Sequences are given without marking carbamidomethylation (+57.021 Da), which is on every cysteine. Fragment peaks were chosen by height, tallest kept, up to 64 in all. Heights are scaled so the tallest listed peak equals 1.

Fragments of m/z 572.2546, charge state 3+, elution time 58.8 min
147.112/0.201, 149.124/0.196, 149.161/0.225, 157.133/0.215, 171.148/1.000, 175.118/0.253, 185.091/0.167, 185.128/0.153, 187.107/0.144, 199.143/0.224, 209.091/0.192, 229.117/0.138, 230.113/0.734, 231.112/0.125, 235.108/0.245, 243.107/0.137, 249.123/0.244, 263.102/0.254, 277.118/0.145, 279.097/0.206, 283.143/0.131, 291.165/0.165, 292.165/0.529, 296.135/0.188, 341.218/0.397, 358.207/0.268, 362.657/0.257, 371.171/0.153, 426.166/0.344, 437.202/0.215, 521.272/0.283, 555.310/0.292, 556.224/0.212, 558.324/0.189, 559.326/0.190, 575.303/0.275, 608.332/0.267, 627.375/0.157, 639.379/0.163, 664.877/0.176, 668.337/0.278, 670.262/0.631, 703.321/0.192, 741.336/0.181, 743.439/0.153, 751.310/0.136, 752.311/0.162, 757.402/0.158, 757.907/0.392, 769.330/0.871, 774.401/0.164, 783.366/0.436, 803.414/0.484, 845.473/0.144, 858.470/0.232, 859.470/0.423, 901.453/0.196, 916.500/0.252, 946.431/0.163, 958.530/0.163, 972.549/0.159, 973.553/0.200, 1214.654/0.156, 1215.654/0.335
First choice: GTHMENVYDFYKPN
Posterior probability: 0.99
Mods: none
Chemical formula: C77H107N19O24S
Error: -2.2 ppm
Backbone bonds with an ion: 9 of 13
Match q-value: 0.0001
Source protein: Hydroxymethylglutaryl-CoA synthase, mitochondrial (HMGCS2, P54868)
Residues: 232-245
Organism: Homo sapiens
Measured neutral mass: 1713.742 Da
Cleavage: one end was not made by the enzyme
Fragment assignments:
147.112/0.201 [unassigned], 149.124/0.196 [unassigned], 149.161/0.225 [unassigned], 157.133/0.215 [unassigned], 171.148/1.000 [unassigned], 175.118/0.253 [unassigned], 185.091/0.167 [unassigned], 185.128/0.153 [unassigned], 187.107/0.144 [unassigned], 199.143/0.224 [unassigned], 209.091/0.192 [unassigned], 229.117/0.138 [unassigned], 230.113/0.734 [y2], 231.112/0.125 [unassigned], 235.108/0.245 [unassigned], 243.107/0.137 [unassigned], 249.123/0.244 [unassigned], 263.102/0.254 [unassigned], 277.118/0.145 [unassigned], 279.097/0.206 [unassigned], 283.143/0.131 [unassigned], 291.165/0.165 [unassigned], 292.165/0.529 [unassigned], 296.135/0.188 [b3], 341.218/0.397 [unassigned], 358.207/0.268 [y3], 362.657/0.257 [unassigned], 371.171/0.153 [unassigned], 426.166/0.344 [YDF internal], 437.202/0.215 [unassigned], 521.272/0.283 [y4], 555.310/0.292 [unassigned], 556.224/0.212 [b5], 558.324/0.189 [unassigned], 559.326/0.190 [unassigned], 575.303/0.275 [unassigned], 608.332/0.267 [unassigned], 627.375/0.157 [unassigned], 639.379/0.163 [unassigned], 664.877/0.176 [unassigned], 668.337/0.278 [y5], 670.262/0.631 [b6], 703.321/0.192 [unassigned], 741.336/0.181 [a7], 743.439/0.153 [unassigned], 751.310/0.136 [unassigned], 752.311/0.162 [unassigned], 757.402/0.158 [unassigned], 757.907/0.392 [unassigned], 769.330/0.871 [b7], 774.401/0.164 [unassigned], 783.366/0.436 [y6], 803.414/0.484 [unassigned], 845.473/0.144 [unassigned], 858.470/0.232 [unassigned], 859.470/0.423 [unassigned], 901.453/0.196 [unassigned], 916.500/0.252 [unassigned], 946.431/0.163 [y7], 958.530/0.163 [unassigned], 972.549/0.159 [unassigned], 973.553/0.200 [unassigned], 1214.654/0.156 [unassigned], 1215.654/0.335 [unassigned]

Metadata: The sample was sourced from Homo sapiens. Recorded for this sample: material: retinal pigment epithelium, organelle-enriched fraction; clinical group: early AMD (Minnesota Grading System stage 2). The protease used was trypsin. Measurements were performed with Orbitrap Fusion Lumos as the instrument.